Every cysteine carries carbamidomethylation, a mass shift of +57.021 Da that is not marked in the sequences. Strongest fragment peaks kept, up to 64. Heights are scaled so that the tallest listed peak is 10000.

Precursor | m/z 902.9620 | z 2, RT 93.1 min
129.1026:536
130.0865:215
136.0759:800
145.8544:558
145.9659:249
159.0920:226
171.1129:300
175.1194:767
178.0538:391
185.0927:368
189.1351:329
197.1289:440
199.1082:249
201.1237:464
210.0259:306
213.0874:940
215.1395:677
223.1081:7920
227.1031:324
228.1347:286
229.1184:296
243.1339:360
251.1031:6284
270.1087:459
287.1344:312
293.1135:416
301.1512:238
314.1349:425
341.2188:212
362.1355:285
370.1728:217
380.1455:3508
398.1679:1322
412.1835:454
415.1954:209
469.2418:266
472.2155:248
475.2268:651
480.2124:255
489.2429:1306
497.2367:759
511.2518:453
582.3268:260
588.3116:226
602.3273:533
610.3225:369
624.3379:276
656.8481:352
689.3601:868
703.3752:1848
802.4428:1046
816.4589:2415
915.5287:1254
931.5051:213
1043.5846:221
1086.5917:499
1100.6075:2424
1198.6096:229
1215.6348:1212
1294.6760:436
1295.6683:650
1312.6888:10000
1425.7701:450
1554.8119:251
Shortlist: {"SYELPDGQIITIGNER": "secure"}
PTMs: none; Monoisotopic mass: 1803.9003 Da; Matched intensity: 75%; Cleavages seen: 12 of 15; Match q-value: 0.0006; Residues the ladder does not order: S1-Y2, G13-E15
Ions assigned:
136.08: Imm-Y
171.11: internal IG
175.12: y1
185.09: internal PD-28
197.13: internal IT-18
213.09: internal PD
215.14: internal IT
223.11: a2
243.13: internal EL
251.10: b2
270.11: internal PDG
287.13: y2-17
293.11: internal YE
362.14: b3-18
380.15: b3
398.17: internal PDGQ
475.23: y4
511.25: internal PDGQI
588.31: y5
624.34: internal PDGQII
656.85: y12^2
689.36: y6
802.44: y7
915.53: y8
1043.58: y9
1100.61: y10
1198.61: y11-17
1215.63: y11
1294.68: y12-18
1295.67: y12-17
1312.69: y12
1425.77: y13
1554.81: y14

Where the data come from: The protease here was trypsin. The instrument was Q Exactive, and the fragmentation method was HCD.